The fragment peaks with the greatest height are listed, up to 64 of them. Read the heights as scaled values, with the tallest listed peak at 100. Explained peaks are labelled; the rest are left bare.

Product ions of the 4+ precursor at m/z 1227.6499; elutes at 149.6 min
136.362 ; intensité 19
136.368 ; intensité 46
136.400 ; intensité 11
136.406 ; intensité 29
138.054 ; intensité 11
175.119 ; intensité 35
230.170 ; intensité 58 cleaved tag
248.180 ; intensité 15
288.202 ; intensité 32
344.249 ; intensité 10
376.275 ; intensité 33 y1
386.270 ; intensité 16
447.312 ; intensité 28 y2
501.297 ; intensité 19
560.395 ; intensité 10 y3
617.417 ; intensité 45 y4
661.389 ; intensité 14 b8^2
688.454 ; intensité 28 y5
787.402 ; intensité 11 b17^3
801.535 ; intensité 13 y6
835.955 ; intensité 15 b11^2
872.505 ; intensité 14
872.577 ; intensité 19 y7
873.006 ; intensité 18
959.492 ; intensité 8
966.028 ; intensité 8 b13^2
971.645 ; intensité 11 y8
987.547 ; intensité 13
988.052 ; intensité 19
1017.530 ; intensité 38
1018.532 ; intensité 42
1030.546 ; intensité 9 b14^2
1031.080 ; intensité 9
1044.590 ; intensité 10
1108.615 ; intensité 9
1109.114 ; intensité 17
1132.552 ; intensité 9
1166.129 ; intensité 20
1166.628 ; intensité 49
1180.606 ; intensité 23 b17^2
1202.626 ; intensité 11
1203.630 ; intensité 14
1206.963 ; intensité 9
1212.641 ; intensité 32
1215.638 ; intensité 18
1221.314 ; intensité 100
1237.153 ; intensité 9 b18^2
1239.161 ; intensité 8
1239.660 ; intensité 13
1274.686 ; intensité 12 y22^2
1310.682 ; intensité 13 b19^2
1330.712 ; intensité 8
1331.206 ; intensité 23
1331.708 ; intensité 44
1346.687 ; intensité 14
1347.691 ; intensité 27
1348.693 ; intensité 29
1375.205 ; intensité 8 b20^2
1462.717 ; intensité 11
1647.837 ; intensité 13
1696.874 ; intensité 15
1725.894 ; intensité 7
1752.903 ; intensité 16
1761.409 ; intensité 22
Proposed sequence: [TMT6plex]-AIQAYGMK[TMT6plex]PHDIFEANDLFENGNMTQVQTTLVALAGLAK[TMT6plex] (fairly high, 90%)
Calculated monoisotopic mass: 4906.5970 Da
Matched intensity: 28%
Cleavages seen: 16 of 38
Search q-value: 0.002
Protein's organism: Mus musculus
Observed mass: 4906.570 Da

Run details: This sample is of Mus musculus origin. The sample: material: primary lung fibroblasts; tmt channels: control, hypoosmotic, hyperosmotic, low temperature, high temperature (duplicates) mixed in one run. Enzyme: trypsin. Acquisition: HCD on Q Exactive.